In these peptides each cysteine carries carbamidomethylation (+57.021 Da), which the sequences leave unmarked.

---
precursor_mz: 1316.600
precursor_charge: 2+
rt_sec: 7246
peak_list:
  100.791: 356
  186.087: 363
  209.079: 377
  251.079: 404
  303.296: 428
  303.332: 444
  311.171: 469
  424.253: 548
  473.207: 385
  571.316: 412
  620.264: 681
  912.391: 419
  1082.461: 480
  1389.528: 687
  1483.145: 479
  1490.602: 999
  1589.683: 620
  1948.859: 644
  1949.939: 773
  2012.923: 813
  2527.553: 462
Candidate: ASGQEFPVNLVTCFEGM(ox)EESGSLK
Assignment confidence: low, 60%
Also possible: none of these (low, 40%)
Assigned peaks: internal PVN (311.171), internal PVNL (424.253), b6 (620.264), y10 (1082.461), y13 (1490.602), y14 (1589.683), b18-CH4SO (1948.859), y18 (2012.923)

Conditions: Peptides were generated by digestion with trypsin. Acquired with HCD fragmentation.